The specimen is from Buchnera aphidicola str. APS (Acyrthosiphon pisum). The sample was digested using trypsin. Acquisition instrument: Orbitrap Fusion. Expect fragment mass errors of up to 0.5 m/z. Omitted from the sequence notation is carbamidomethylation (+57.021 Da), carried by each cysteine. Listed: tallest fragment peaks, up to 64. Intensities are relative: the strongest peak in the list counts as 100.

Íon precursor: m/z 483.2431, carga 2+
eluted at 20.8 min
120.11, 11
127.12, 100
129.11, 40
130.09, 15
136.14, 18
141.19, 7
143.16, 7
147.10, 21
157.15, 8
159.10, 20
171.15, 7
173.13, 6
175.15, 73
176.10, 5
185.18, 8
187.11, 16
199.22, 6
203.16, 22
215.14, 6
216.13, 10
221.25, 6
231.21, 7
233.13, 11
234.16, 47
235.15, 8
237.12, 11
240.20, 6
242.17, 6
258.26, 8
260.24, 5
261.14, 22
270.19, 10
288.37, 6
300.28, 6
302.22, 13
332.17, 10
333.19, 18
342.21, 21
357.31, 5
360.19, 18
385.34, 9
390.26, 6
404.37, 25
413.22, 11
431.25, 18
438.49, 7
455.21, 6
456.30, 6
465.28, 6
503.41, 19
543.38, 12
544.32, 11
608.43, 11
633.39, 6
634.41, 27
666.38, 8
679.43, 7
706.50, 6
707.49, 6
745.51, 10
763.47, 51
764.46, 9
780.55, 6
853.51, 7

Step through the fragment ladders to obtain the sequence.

Charge 2+ and m/z 483.2431 put the neutral mass of the precursor at 964.472 Da.

y series, read from the C-terminus, beginning at water plus a proton (19.018):
y1 147.10: +128.08 = K/Q
y2 234.16: +87.06 = S
y3 333.19: +99.03 = V
y4 404.37: +71.18 = A
y5 503.41: +99.04 = V
y6 634.41: +131.00 = M
y7 763.47: +129.06 = E
Last y ion to whole peptide (MH+): 202.01 = a gap consistent with A + M, or D + S, or T + T

b series, read from the N-terminus, beginning at a proton (1.007):
b2 203.16: +202.15 = a gap consistent with A + M, or D + S, or T + T
b3 332.17: +129.01 = E
b ion 633.39: +301.22 = a gap consistent with D + W
Gap from the last b ion to MH+ - H2O: 314.08 = a gap consistent with K/Q + W

Sequence with mass gaps: <gap 202.15>EMVAVS(K/Q).

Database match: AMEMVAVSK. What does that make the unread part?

The gap of 202.15 is AM, calculated 202.078.
Total: 964.472 Da calculated, 964.472 Da from the precursor.

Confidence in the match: 0.99
Peak assignments: a2 at 175.15 | y7 at 763.47 | y2 at 234.16 | y1-H2O at 129.11 | y6 at 634.41 | y4 at 404.37 | b2 at 203.16 | y1 at 147.10 | y5 at 503.41 | y3 at 333.19 | b3 at 332.17 | y7 13C at 764.46 | b2-H2O at 185.18 | b6 at 633.39